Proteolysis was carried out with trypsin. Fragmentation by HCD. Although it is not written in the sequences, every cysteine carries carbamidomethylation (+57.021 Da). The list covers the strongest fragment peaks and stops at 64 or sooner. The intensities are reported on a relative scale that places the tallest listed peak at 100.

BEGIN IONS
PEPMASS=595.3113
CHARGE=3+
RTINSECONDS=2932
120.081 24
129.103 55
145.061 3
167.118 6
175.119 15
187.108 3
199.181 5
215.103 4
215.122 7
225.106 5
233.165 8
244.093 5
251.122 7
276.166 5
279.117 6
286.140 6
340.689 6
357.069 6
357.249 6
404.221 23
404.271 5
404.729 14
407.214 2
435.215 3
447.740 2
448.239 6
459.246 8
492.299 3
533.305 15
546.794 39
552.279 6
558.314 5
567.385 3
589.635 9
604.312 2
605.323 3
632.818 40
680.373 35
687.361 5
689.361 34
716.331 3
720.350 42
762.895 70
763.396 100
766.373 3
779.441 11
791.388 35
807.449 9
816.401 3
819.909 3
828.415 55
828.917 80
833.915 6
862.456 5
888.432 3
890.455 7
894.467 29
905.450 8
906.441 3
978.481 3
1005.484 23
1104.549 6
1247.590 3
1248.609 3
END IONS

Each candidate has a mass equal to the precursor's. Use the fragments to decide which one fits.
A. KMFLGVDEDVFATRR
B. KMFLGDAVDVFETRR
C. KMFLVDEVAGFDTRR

The peptide is KMFLGDAVDVFETRR (B).

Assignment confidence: confident, 99%
Fragment matches:
| m/z | ion |
|---|---|
| 175.119 | y1 |
| 807.449 | y6 |
| 546.794 | y9²⁺ |
| 604.312 | y10²⁺ |
| 632.818 | y11²⁺ |
| 689.361 | y12²⁺ |
| 762.895 | y13²⁺ |
| 828.415 | y14²⁺ |
| 407.214 | b3 |
| 862.456 | b8 |
| 905.450 | y7-NH3 |
| 819.909 | y14-NH3²⁺ |
| 589.635 | precursor-NH3³⁺ |
| 187.108 | int. VD-CO |
| 215.103 | int. VD |
| 244.093 | int. GDA |
| 251.122 | int. MF-CO |
| 279.117 | int. MF |
| 286.140 | int. LGD |
| 120.081 | immonium F |
| 763.396 | y13²⁺ isotope |
| 828.917 | y14²⁺ isotope |